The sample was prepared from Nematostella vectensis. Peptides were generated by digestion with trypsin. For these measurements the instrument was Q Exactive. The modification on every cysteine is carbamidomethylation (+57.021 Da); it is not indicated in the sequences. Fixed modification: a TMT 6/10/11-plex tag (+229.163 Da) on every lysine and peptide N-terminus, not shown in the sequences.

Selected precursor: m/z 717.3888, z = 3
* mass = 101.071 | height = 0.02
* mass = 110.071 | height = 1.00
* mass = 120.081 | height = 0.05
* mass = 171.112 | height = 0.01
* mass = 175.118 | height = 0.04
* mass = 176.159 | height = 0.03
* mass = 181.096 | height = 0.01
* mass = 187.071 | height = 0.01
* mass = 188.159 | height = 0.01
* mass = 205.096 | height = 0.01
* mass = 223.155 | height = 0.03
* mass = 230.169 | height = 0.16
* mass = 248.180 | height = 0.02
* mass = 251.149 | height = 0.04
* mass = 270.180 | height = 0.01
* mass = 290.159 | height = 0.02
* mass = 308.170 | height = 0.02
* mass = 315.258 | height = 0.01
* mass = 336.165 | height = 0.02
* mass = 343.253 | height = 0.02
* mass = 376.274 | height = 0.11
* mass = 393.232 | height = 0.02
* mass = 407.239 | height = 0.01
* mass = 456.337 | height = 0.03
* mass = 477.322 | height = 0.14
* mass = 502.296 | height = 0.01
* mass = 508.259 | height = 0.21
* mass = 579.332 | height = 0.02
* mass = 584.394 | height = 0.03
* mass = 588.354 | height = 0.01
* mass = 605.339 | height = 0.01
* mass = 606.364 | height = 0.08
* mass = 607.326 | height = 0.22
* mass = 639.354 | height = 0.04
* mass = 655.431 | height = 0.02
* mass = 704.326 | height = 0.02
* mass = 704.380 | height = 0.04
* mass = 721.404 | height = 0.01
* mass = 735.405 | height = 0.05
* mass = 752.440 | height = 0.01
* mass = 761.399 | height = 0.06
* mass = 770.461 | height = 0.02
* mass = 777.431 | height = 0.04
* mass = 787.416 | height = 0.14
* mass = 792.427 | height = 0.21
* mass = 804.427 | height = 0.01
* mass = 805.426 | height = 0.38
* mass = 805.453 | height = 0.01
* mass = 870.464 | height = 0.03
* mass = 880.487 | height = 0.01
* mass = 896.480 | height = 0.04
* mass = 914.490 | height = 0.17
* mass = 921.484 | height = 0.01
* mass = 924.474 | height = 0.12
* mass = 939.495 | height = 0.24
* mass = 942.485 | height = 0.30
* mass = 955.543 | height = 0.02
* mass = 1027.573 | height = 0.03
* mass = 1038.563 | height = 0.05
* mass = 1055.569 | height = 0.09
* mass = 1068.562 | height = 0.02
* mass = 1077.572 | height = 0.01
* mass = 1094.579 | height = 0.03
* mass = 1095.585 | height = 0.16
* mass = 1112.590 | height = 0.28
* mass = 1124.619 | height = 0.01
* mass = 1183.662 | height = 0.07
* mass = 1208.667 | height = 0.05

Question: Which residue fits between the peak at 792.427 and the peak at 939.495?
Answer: The gap comes to 147.068. The residue that fits is phenylalanine (F), residue mass 147.068.

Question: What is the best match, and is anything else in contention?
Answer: YDVPTHLGVFGEETK (0.99)

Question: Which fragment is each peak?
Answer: 376.274 y1, 477.322 y2, 606.364 y3, 735.405 y4, 792.427 y5, 939.495 y6, 1038.563 y7, 1095.585 y8, 1208.667 y9, 393.232 b1, 508.259 b2, 607.326 b3, 704.380 b4, 805.426 b5, 942.485 b6, 1055.569 b7, 1112.590 b8, 588.354 y3-H2O, 921.484 y6-H2O, 1077.572 y8-H2O, 870.464 y14-H2O 2+, 787.416 b5-H2O, 924.474 b6-H2O, 1094.579 b8-H2O, 579.332 a3, 777.431 a5, 914.490 a6, 1027.573 a7, 171.112 internal-LG, 187.071 internal-GE, 205.096 internal-FG, 223.155 internal-HL-CO, 251.149 internal-HL, 270.180 internal-LGV, 308.170 internal-HLG, 336.165 internal-PTH, 407.239 internal-HLGV, 605.339 internal-PTHLGV, 110.071 Imm-H, 120.081 Imm-F, 230.169 whole tag

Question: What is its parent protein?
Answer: Actin-like protein 6A (NEMVEDRAFT_v1g157748, A7REX7), residues 35 to 49.

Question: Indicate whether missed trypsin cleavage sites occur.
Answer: No, none.